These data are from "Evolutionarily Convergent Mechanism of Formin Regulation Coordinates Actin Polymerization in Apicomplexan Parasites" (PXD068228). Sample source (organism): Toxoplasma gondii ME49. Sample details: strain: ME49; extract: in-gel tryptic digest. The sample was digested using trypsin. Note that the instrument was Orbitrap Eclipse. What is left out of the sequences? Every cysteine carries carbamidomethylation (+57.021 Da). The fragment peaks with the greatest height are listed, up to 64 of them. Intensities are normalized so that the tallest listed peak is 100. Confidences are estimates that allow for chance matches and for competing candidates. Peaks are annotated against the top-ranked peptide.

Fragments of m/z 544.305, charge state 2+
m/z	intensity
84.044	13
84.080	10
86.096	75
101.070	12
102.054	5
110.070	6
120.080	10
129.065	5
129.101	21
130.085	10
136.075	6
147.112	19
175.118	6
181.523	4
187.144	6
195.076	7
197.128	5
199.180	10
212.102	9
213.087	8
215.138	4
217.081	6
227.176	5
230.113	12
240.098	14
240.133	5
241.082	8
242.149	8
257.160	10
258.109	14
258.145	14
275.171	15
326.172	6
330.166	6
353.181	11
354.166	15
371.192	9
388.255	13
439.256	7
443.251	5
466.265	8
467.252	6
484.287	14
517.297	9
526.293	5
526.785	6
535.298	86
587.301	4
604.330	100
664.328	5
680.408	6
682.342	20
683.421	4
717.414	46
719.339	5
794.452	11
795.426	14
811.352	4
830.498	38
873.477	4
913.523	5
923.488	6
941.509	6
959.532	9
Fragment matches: immonium E-H2O at 84.044; immonium K-NH3 at 84.080; immonium L/I at 86.096; a_1 at 101.070; immonium E at 102.054; y_1-H2O at 129.101; y_1-NH3 at 130.085; y_1 at 147.112; internal-LI-CO at 199.180; internal-SE at 217.081; internal-LI at 227.176; a_2 at 230.113; b_2-H2O at 240.098; b_2-NH3 at 241.082; internal-IQ at 242.149; y_2-H2O at 257.160; b_2 at 258.109; y_2-NH3 at 258.145; y_2 at 275.171; internal-ISE at 330.166; b_3-H2O at 353.181; b_3-NH3 at 354.166; b_3 at 371.192; y_3 at 388.255; internal-ELIS at 443.251; b_4-H2O at 466.265; b_4-NH3 at 467.252; y_4 at 517.297; p-H2O++ at 535.298; y_5-NH3 at 587.301; y_5 at 604.330; b_6-H2O at 682.342; y_6 at 717.414; b_7-H2O at 795.426; y_7 at 830.498; b_8-H2O at 923.488; y_8 at 959.532
Ranking:
  QELISEIQK - 99%
PTMs: none; Backbone bonds with an ion: 8 of 8; Order not fixed by the main ion series: none